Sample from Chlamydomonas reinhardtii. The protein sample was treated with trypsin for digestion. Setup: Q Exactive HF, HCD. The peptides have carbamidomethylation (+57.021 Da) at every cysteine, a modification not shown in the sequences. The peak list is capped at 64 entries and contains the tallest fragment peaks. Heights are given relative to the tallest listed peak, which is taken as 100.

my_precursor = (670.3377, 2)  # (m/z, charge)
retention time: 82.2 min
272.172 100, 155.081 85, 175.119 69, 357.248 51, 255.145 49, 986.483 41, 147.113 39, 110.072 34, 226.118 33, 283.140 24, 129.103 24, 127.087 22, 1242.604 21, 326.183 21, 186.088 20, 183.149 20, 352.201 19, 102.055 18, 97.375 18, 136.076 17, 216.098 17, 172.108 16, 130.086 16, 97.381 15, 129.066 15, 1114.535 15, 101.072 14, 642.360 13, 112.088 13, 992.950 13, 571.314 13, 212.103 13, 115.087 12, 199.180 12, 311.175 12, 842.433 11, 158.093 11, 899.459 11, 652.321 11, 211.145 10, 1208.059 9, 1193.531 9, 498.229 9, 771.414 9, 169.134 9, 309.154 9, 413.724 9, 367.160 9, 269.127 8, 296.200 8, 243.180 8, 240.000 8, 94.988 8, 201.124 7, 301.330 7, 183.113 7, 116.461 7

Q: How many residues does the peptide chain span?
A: The peptide has 15 residues.

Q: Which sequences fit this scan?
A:
  PGAGASGAEALGEPR, 0.99

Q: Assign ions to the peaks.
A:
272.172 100 y2, 155.081 85 b2, 175.119 69 y1, 357.248 51 ?, 255.145 49 y2-NH3, 986.483 41 y10, 147.113 39 ?, 110.072 34 ?, 226.118 33 b3, 283.140 24 b4, 129.103 24 ?, 127.087 22 a2, 1242.604 21 y14, 326.183 21 ?, 186.088 20 int(GAG), 183.149 20 ?, 352.201 19 ?, 102.055 18 E immonium, 97.375 18 ?, 136.076 17 ?, 216.098 17 int(GAS), 172.108 16 ?, 130.086 16 ?, 97.381 15 ?, 129.066 15 int(GA), 1114.535 15 y12, 101.072 14 int(GA-CO), 642.360 13 y6, 112.088 13 R-NH3 immonium, 992.950 13 ?, 571.314 13 y5, 212.103 13 ?, 115.087 12 ?, 199.180 12 ?, 311.175 12 ?, 842.433 11 y8, 158.093 11 y1-NH3, 899.459 11 y9, 652.321 11 ?, 211.145 10 ?, 1208.059 9 ?, 1193.531 9 ?, 498.229 9 b7, 771.414 9 ?, 169.134 9 ?, 309.154 9 ?, 413.724 9 ?, 367.160 9 ?, 269.127 8 ?, 296.200 8 ?, 243.180 8 ?, 240.000 8 ?, 94.988 8 ?, 201.124 7 ?, 301.330 7 ?, 183.113 7 ?, 116.461 7 ?

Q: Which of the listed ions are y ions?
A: y1, y2, y5, y6, y8, y9, y10, y12 and y14.

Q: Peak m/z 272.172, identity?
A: The ion observed at m/z 272.172 is y2. It represents the last 2 residues (PR), charge 1+.

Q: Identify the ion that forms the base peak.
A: Peak at m/z 272.172, assigned y2: the last 2 residues (PR), charge 1+.

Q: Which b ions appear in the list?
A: b2, b3, b4 and b7.